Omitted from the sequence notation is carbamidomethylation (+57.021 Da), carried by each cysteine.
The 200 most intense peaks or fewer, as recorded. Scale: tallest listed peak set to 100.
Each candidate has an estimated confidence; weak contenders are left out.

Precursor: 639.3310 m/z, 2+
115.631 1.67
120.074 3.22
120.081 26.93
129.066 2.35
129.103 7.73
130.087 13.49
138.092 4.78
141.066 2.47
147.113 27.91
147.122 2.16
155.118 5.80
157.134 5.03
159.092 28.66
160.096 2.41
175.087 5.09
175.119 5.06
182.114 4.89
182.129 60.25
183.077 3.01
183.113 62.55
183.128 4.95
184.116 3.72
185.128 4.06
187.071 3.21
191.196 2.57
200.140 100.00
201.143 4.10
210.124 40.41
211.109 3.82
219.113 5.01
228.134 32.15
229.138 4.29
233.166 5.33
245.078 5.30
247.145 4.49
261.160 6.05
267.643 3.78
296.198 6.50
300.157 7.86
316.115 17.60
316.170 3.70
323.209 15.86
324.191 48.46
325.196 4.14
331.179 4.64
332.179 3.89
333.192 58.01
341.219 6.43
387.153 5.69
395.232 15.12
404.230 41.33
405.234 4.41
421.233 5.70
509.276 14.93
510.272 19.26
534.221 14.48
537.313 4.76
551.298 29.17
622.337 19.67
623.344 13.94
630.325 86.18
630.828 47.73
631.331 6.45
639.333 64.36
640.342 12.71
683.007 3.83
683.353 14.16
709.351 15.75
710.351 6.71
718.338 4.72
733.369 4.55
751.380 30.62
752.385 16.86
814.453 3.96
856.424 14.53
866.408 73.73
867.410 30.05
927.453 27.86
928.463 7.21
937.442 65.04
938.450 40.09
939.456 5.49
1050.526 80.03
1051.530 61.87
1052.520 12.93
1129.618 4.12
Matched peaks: y1 +K 147.113, y2 +W 333.192, y3 +A 404.230, y4 +F 551.298, y5 +A 622.337, y6 +E 751.380, y7 +D 866.408, y8 +A 937.442, y9 +L 1050.526, b2 +QV 228.134, b3 +L 341.219, y1-H2O 129.103, y1-NH3 130.087, y2-NH3 316.170, y6-H2O 733.369, b2-H2O 210.124, b2-NH3 211.109, b3-H2O 323.209, b3-NH3 324.191, b4-NH3 395.232, b5-H2O 509.276, b7-H2O 709.351, b8-H2O 856.424, b9-H2O 927.453, a2 200.140, p-H2O 2+ 630.325, p 2+ 639.333, internal LA-CO 157.134, internal LA 185.128, internal AD 187.071, internal AF 219.113, internal DE 245.078, internal LAD 300.157, internal ADE 316.115, internal ADEA 387.153, imm(F) 120.081, imm(W) 159.092, imm(W) isotope 160.096, a2 isotope 201.143, b2 isotope 229.138, b3-NH3 isotope 325.196, y3 isotope 405.234, y5 isotope 623.344, p-H2O 2+ isotope 630.828, p-H2O 2+ 2nd isotope 631.331, b7-H2O isotope 710.351, y6 isotope 752.385, y7 isotope 867.410, b9-H2O isotope 928.463, y8 isotope 938.450, y8 2nd isotope 939.456, y9 isotope 1051.530
Best candidate: QVLADEAFAWK (very strong)
Molecular formula: C60H88N14O17
Precursor error: +1.8 ppm
Cleavages seen: 9 of 10
From protein: Carbohydrate sulfotransferase 15 (CHST15, Q7LFX5)
Order taken from the database: Q1-V2

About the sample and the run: The sample was obtained from Homo sapiens. Acquired with HCD fragmentation.